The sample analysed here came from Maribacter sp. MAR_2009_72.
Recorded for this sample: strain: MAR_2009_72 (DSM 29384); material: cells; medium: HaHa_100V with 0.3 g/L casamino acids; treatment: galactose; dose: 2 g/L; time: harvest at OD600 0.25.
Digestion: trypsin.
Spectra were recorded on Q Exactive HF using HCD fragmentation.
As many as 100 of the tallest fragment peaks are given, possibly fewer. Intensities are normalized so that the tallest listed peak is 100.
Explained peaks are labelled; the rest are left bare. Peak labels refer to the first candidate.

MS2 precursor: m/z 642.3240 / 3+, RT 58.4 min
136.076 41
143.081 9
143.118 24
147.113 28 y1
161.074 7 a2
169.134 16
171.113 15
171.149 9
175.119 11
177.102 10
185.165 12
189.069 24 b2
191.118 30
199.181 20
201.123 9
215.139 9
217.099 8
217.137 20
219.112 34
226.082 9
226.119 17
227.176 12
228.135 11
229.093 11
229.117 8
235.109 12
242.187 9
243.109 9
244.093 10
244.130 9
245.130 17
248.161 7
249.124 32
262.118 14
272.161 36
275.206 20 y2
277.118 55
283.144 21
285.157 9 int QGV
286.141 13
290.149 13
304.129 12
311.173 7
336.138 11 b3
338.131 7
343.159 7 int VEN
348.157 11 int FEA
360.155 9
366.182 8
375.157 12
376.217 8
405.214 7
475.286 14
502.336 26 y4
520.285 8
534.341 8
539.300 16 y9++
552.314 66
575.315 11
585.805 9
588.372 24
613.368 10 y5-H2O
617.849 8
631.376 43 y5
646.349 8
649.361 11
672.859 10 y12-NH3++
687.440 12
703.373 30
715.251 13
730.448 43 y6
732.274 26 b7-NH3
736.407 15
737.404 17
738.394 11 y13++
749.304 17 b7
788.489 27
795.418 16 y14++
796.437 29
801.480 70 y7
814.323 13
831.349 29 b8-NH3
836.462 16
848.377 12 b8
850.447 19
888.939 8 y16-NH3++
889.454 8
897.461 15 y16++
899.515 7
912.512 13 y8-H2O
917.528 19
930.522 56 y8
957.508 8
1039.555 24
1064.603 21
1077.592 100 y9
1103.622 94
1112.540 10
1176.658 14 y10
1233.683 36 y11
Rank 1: MGFNNQGVFEAVENLKK [secure]
PTMs: none
Theoretical neutral mass: 1923.9513 Da
Precursor mass error: -0.6 ppm
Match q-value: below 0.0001
Neutral mass: 1923.950 Da
Likely co-fragmented peptide: FAFETVIVQTK/2 at m/z 641.86, with b2 219.112, y2 248.161, b3 366.182, y3 376.217, y4 475.286, y5 588.372, y6 687.440, y7 788.489, y8 917.528, y9 1064.603